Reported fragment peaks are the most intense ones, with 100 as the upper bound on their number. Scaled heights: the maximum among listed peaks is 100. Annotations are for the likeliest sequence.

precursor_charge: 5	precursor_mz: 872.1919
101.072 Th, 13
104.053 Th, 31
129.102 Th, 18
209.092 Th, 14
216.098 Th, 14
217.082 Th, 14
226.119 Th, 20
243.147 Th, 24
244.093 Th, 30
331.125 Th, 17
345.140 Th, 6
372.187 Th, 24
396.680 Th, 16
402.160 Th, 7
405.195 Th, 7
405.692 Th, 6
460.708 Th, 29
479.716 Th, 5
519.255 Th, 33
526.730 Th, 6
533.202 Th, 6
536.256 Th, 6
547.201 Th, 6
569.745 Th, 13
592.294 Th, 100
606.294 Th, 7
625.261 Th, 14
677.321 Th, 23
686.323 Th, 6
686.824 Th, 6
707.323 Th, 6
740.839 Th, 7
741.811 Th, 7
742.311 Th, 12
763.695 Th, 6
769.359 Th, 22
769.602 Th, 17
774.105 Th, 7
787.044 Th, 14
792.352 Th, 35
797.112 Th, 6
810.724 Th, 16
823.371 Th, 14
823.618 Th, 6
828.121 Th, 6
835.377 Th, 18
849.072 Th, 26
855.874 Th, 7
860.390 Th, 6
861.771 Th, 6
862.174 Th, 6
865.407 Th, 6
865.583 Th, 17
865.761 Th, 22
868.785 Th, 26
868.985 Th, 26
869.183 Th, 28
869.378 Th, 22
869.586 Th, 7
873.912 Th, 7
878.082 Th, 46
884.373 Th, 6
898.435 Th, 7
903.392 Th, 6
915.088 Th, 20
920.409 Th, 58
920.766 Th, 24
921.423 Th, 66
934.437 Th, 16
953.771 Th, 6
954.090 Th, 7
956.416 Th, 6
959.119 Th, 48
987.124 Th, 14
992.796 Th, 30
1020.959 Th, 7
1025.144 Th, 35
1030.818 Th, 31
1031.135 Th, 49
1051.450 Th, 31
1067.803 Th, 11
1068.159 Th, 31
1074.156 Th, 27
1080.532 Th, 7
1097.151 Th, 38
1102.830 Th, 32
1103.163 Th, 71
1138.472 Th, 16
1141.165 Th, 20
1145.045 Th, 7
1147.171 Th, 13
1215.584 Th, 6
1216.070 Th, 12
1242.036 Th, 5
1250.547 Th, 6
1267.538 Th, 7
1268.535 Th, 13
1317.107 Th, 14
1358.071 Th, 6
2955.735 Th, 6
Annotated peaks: 592.294 y6+, 707.323 y7+, 835.377 y8+, 934.437 y9+, 536.256 y10++, 769.359 y14++, 787.044 y21+++, 1215.584 y22++, 810.724 y22+++, 849.072 y23+++, 878.082 y24+++, 920.766 y25+++, 959.119 y26+++, 992.796 y27+++, 1102.830 y30+++, 243.147 b2+, 372.187 b3+, 519.255 b4+, 606.294 b5+, 677.321 b6+, 792.352 b7+, 396.680 b7++, 920.409 b8+, 460.708 b8++, 1051.450 b9+, 1138.472 b10+, 569.745 b10++, 1267.538 b11+, 741.811 b13++, 129.102 y1-H2O+, 226.119 b2-NH3+, 903.392 b8-NH3+, 625.261 b11-H2O++, 868.785 parent-NH3^5, 216.098 NT internal, 217.082 SE internal, 244.093 DQ internal, 331.125 SEN internal, 345.140 ENT internal, 402.160 SADQ internal, 101.072 imm. Q, 104.053 imm. M, 742.311 b13++ isotope, 868.985 parent-NH3^5 isotope, 869.183 parent-NH3^5 2nd isotope, 869.378 parent-NH3^5 3rd isotope, 1103.163 y30+++ isotope
Potential peptides: {"NKEFSADQMSENTDQSDAAELNHKEEHSLHVQDPSSSSK": "99%"}
PTMs: none | Formula: C177H274N54O73S | Theoretical neutral mass: 4355.9109 Da | Precursor error: +2.8 ppm | Cleavages seen: 23 of 38 | Protein match: Zinc finger transcription factor Trps1 (TRPS1, Q9UHF7) | Position in protein: 34-72 | Residues whose order the peaks leave open: N1-K2, A19-E25, E26-L29, P34-K39

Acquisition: The material is from Homo sapiens. The sample: extract: whole proteome; method: triplex SILAC (light/medium/heavy), basic reversed-phase fractionation, Q Exactive; silac mix: light DMSO, medium lenalidomide 1 uM, heavy lenalidomide 10 uM; fraction: 11. Digestion enzyme: trypsin. Dissociation method: HCD.